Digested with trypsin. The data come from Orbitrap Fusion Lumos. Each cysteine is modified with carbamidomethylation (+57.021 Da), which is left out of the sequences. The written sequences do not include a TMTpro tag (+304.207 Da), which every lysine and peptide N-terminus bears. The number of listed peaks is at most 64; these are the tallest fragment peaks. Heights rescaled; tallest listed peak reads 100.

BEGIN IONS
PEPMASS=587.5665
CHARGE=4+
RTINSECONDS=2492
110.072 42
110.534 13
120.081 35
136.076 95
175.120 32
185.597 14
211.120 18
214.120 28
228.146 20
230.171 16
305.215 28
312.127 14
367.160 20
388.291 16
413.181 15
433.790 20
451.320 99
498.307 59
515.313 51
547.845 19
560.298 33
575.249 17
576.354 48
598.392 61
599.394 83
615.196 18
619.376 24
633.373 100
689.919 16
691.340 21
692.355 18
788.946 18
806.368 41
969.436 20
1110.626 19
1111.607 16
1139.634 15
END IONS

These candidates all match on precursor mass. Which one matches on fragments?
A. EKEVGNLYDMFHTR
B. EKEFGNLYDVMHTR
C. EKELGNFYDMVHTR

Answer: A, EKEVGNLYDMFHTR. b and y ion matches: 11 for A, 3 for B and 3 for C.

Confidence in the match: very high
Fragment annotation: b6++ = 633.373; imm Y = 136.076; b3++ = 498.307; b5++ = 576.354; imm H = 110.072; y6 = 806.368; imm F = 120.081; y4 = 560.298; y1 = 175.120; intact tag = 305.215; y5 = 691.340; b2++ = 433.790; y7 = 969.436; b4++ = 547.845; b7++ = 689.919